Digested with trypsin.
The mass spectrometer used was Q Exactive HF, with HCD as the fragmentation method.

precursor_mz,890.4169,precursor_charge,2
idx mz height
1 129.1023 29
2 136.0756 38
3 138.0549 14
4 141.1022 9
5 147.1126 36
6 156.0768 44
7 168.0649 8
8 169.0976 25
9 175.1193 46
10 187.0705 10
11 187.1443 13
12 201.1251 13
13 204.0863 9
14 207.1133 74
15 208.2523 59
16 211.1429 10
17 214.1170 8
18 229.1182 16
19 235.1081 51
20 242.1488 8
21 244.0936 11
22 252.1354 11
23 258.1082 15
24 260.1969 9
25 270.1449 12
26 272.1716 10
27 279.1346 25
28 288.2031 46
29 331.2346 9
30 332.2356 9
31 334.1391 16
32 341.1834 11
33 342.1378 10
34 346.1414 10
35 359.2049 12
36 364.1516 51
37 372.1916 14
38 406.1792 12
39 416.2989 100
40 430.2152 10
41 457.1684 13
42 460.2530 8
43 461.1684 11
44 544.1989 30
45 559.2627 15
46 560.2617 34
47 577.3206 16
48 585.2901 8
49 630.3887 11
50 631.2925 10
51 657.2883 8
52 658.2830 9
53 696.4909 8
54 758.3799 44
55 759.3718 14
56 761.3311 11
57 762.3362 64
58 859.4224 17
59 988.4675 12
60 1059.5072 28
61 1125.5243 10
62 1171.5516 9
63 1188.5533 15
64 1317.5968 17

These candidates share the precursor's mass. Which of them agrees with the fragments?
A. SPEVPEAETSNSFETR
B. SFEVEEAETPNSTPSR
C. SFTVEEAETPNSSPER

Option: B; peptide: SFEVEEAETPNSTPSR.

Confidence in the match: almost certain, 99%
Peak annotations:
ion	m/z
y1	175.1193
y3	359.2049
y4	460.2530
y7	758.3799
y8	859.4224
y8 2+	430.2152
y9	988.4675
y10	1059.5072
y11	1188.5533
y12	1317.5968
b2	235.1081
b3	364.1516
b3-H2O	346.1414
a2	207.1133